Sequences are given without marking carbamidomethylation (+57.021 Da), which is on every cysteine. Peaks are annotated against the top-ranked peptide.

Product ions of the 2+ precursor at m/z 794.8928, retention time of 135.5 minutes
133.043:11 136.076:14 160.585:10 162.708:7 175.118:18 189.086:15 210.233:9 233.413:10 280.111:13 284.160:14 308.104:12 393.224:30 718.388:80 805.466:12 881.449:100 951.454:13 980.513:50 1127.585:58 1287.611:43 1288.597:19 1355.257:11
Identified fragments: y1 175.118, y3 393.224, y6 718.388, y7 881.449, y8 980.513, y9 1127.585, y10 1287.611, b2 189.086, b3-H2O 284.160, internal-CF-CO 280.111, internal-CF 308.104, imm. C(cam) 133.043, imm. Y 136.076
Potential peptides:
1. TSLCFVYPLDFAR	secure, 99%
Elemental formula: C74H109N17O20S | Calculated mass: 1587.7756 Da | Explained intensity: 84% | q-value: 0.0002 | Observed mass: 1587.771 Da

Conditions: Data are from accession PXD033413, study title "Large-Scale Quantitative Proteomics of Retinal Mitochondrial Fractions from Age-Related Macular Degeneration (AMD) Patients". The sample material stems from Homo sapiens. Sample details: material: retinal pigment epithelium, organelle-enriched fraction; clinical group: early AMD (Minnesota Grading System stage 2). Proteolysis: trypsin. Measurements were performed with Orbitrap Fusion Lumos as the instrument.